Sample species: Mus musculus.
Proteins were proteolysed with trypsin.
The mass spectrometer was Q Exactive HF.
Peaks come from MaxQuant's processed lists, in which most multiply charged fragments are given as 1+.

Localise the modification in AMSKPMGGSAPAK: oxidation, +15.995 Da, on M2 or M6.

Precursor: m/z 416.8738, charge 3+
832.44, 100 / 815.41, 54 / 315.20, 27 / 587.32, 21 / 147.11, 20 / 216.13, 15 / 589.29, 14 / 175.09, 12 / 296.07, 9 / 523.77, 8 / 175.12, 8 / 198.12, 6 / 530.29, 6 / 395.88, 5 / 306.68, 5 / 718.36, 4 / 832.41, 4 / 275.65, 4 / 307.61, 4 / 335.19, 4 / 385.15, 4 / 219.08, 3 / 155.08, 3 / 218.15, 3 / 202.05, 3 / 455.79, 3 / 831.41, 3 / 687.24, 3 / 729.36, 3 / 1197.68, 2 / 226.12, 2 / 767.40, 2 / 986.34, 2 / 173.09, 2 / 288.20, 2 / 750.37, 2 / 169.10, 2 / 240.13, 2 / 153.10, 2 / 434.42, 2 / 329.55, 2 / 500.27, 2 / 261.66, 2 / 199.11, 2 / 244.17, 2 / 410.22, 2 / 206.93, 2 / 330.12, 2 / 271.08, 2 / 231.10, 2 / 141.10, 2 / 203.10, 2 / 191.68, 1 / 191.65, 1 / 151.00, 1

The site is M2: AM(+15.99)SKPMGGSAPAK. With the modification on M2 there is a fit to b2+ at 219.08, y8+ at 718.36 and y9+ at 815.41; with it on M6 there is not.

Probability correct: 98%
Assignments: {"y1+": 147.11, "b2-CH4SO+": 155.08, "y2+": 218.15, "b2+": 219.08, "internal APA": 240.13, "y3+": 315.20, "y6+": 530.29, "y7+": 587.32, "y12++": 589.29, "y8+": 718.36, "y9+": 815.41}